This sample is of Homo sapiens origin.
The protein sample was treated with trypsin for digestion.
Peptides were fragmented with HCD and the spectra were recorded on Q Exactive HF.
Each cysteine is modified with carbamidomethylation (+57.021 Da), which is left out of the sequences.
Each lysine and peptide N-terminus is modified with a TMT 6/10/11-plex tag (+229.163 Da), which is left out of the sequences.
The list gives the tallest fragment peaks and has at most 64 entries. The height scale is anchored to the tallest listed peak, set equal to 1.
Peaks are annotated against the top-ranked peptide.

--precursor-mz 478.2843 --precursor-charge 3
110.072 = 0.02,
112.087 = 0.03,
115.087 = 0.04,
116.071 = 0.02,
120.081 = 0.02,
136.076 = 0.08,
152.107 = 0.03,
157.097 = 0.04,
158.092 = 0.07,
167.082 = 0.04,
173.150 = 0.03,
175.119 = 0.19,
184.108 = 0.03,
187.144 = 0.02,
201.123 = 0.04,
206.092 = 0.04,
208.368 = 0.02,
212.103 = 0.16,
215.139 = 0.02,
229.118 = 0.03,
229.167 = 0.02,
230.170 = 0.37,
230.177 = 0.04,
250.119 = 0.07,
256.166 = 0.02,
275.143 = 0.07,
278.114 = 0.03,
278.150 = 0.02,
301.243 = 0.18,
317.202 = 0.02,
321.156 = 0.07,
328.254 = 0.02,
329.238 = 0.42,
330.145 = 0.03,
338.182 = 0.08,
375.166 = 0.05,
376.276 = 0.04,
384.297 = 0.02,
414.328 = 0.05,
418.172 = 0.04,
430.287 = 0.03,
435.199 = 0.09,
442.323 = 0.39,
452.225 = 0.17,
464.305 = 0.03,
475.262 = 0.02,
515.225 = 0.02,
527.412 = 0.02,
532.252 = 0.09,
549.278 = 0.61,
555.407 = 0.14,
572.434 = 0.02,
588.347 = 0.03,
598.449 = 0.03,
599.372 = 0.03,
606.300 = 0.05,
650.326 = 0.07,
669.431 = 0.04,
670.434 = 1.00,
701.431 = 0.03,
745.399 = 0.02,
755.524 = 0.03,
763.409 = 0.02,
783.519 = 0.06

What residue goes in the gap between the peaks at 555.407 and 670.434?
The gap comes to 115.027. The residue that fits is aspartate (D), residue mass 115.027.

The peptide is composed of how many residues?
It has 10 residues.

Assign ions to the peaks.
- y1 +R, 175.119
- y2 +Y, 338.182
- y3 +N, 452.225
- y4 +P, 549.278
- y4 2+, 275.143
- y5 +T, 650.326
- y6 +L, 763.409
- b1 +V, 329.238
- b2 +I, 442.323
- b3 +L, 555.407
- b4 +D, 670.434
- b5 +L, 783.519
- y1-NH3, 158.092
- y2-NH3, 321.156
- y3-NH3, 435.199
- y4-NH3, 532.252
- y6-H2O, 745.399
- a1, 301.243
- a2, 414.328
- a3, 527.412
- a5, 755.524
- internal-PN-CO, 184.108
- internal-LT-CO, 187.144
- internal-LD-CO, 201.123
- internal-PN, 212.103
- internal-LT, 215.139
- internal-LD, 229.118
- internal-NY-CO, 250.119
- internal-NY, 278.114
- internal-PNY, 375.166
- Imm-R-NH3, 112.087
- Imm-Y, 136.076
- tag ion, 230.170

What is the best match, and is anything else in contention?
VILDLTPNYR
How sure: firm, 99%